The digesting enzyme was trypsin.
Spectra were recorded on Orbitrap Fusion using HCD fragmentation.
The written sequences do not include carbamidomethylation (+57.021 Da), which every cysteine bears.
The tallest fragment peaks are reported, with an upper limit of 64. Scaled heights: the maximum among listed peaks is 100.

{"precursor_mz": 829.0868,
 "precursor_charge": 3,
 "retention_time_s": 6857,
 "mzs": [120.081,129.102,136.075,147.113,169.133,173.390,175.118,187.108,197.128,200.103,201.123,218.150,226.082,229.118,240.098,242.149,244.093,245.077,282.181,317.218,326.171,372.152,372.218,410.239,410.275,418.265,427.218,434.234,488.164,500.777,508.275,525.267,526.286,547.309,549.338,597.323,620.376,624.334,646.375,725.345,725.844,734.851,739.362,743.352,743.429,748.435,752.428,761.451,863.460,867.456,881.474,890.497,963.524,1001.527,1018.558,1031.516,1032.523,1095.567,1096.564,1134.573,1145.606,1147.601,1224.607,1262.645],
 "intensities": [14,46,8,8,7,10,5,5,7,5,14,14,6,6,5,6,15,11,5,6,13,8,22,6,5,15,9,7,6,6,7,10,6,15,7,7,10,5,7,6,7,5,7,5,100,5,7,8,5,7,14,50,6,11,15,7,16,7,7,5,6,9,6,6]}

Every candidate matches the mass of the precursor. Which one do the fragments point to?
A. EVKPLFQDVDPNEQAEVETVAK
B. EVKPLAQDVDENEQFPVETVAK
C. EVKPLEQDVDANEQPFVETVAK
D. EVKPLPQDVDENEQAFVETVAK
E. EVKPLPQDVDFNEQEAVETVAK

EVKPLAQDVDENEQFPVETVAK, choice B. Matched b and y ions: 8 for A, 15 for B, 12 for C, 8 for D and 8 for E.

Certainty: very high, 99%
Ion assignments: F immonium at 120.081, y1-H2O+ at 129.102, y1+ at 147.113, int. PV-CO at 169.133, int. PV at 197.128, int. AQ at 200.103, a2+ at 201.123, y2+ at 218.150, b2+ at 229.118, int. QD at 244.093, int. DE at 245.077, int. PLA at 282.181, y3+ at 317.218, int. PVE at 326.171, int. NEQ at 372.152, y7++ at 372.218, int. PLAQ at 410.239, int. KPLA at 410.275, y4+ at 418.265, int. PVET at 427.218, int. DENE at 488.164, y9-H2O++ at 500.777, int. PLAQD at 525.267, int. PVETV at 526.286, y5+ at 547.309, b5-H2O+ at 549.338, int. PVETVA at 597.323, b6-H2O+ at 620.376, int. PLAQDV at 624.334, y6+ at 646.375, b13-H2O++ at 725.345, b13-NH3++ at 725.844, y7+ at 743.429, b7-H2O+ at 748.435, b8-H2O+ at 863.460, b8+ at 881.474, y8+ at 890.497, b9-NH3+ at 963.524, y9-NH3+ at 1001.527, y9+ at 1018.558, b10+ at 1095.567, b10+ iso1 at 1096.564, y10+ at 1147.601, b11+ at 1224.607